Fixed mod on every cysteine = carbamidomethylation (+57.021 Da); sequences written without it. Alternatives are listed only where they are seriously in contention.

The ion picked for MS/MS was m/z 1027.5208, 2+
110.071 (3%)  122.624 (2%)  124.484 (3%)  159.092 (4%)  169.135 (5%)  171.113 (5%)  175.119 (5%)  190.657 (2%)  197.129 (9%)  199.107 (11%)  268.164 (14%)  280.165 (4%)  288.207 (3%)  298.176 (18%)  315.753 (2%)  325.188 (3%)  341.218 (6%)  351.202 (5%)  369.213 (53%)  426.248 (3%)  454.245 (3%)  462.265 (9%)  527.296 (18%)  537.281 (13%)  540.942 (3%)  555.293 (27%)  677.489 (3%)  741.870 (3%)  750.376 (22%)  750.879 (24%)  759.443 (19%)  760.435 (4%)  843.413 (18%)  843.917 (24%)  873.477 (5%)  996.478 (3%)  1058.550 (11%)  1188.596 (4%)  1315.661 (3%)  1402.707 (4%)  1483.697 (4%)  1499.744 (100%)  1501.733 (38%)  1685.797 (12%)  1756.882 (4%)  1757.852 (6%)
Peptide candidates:
* TPVAWPSQEGQNPSLSSIR (prob. 99%)
Calculated monoisotopic mass: 2053.0229 Da
Error: +2.0 ppm
Matched intensity: 81%
Precursor neutral mass: 2053.027 Da
Order not fixed by the main ion series: T1-P2, P6-S7, Q8-E9, G10-Q11, P13-L15, S16-I18
Fragment annotation: immonium W 159.092, internal PV-28 169.135, a2 171.113, y1 175.119, internal PV 197.129, b2 199.107, internal PVA 268.164, b3-18 280.165, b3 298.176, a4 341.218, b4-18 351.202, b4 369.213, internal PVAW 454.245, y4 462.265, a5 527.296, b5-18 537.281, b5 555.293, y14-17^2 741.870, y14^2 750.376, y14^2 isotope 750.879, y7 759.443, y15^2 843.413, y15^2 isotope 843.917, y8 873.477, b9 996.478, y10 1058.550, y12 1315.661, y14 1499.744

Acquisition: Species: Homo sapiens. Sample details: method: Q Exactive, LC-MS/MS. The experiment used HCD for fragmentation.